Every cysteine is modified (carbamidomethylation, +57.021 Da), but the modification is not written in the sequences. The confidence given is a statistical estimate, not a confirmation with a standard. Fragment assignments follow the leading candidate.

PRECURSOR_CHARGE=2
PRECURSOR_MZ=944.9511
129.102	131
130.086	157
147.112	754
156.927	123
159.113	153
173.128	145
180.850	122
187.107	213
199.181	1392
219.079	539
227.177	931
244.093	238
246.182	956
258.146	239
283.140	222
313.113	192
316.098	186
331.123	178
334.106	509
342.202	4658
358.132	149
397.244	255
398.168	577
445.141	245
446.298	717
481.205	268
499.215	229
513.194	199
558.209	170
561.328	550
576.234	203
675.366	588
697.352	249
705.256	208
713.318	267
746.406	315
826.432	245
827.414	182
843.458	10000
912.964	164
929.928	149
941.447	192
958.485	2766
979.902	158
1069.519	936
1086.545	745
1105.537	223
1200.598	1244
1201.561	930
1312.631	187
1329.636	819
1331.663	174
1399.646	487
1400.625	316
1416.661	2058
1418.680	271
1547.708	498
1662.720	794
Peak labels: 147.11 y1 +K | 246.18 y2 +V | 446.30 y4 +TV | 561.33 y5 +D | 675.37 y6 +N | 746.41 y7 +A | 843.46 y8 +P | 958.49 y9 +D | 1086.55 y10 +Q | 1200.60 y11 +N | 1329.64 y12 +E | 1416.66 y13 +S | 1547.71 y14 +M | 1662.72 y15 +D | 227.18 b2 +IL | 342.20 b3 +D | 129.10 y1-H2O | 130.09 y1-NH3 | 826.43 y8-NH3 | 941.45 y9-NH3 | 1069.52 y10-NH3 | 1399.65 y13-NH3 | 199.18 a2 | 219.08 MS internal | 244.09 EN internal | 283.14 PAN internal | 313.11 SEN-H2O internal | 316.10 DMS-H2O internal | 331.12 SEN internal | 334.11 DMS internal | 398.17 DPAN internal | 499.22 PANDT internal
Top hit: ILDMSENQDPANDTVVK
ID confidence: 0.99
Modified residues: none; Formula: C78H129N21O31S; Monoisotopic mass: 1887.8884 Da; Error: -0.4 ppm; Bond coverage: 14 of 16; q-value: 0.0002; Taxon: Trichoplusia ni; Residues whose order the peaks leave open: T14-V15

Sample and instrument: Species listed for the study: Spodoptera frugiperda and Trichoplusia ni. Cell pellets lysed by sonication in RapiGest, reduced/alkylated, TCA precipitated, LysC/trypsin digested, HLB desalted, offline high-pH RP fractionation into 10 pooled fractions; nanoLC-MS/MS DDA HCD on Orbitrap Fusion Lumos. Experimental condition: strain: High Five; material: cells; extract: tryptic peptides, high pH reversed-phase prefractionated; method: MaxQuant Andromeda peak list, HCD FTMS. The digesting enzyme was trypsin. Fragments with a clear isotope pattern were recalculated as singly charged ions.